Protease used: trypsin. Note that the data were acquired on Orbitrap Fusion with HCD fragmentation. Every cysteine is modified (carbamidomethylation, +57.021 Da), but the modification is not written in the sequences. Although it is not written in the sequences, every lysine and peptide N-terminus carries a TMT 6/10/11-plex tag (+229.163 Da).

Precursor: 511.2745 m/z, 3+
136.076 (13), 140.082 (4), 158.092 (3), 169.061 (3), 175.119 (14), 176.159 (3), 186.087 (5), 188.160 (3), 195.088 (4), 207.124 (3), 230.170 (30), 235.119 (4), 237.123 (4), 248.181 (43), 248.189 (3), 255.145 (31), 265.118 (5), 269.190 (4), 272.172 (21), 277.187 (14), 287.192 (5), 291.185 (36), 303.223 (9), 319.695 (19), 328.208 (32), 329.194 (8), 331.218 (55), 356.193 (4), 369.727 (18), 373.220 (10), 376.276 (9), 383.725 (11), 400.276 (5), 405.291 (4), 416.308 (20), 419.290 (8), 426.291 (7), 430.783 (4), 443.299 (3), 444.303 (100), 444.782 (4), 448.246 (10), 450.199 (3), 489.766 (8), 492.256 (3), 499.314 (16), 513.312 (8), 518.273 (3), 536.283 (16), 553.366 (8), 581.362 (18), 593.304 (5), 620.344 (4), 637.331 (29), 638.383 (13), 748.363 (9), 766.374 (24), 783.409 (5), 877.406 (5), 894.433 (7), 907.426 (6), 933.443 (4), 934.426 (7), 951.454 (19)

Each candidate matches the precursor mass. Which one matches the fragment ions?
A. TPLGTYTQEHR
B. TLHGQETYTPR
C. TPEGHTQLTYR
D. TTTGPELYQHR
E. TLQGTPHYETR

The answer is B.

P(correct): 0.99
Annotated peaks: imm(Y) = 136.076, y1-NH3 = 158.092, y1 = 175.119, GQ internal = 186.087, HG internal = 195.088, whole tag = 230.170, TY-CO internal = 237.123, y2-NH3 = 255.145, TY internal = 265.118, y2 = 272.172, b3 2+ = 291.185, a1 = 303.223, b4 2+ = 319.695, b1 = 331.218, y3-NH3 = 356.193, y3 = 373.220, b5 2+ = 383.725, a2 = 416.308, b2-H2O = 426.291, b2 = 444.303, b6 2+ = 448.246, b7-H2O 2+ = 489.766, y4-H2O = 518.273, y4 = 536.283, a3 = 553.366, b3 = 581.362, y5 = 637.331, b4 = 638.383, y6-H2O = 748.363, y6 = 766.374, y7-NH3 = 877.406, y7 = 894.433, y8-H2O = 933.443, y8-NH3 = 934.426, y8 = 951.454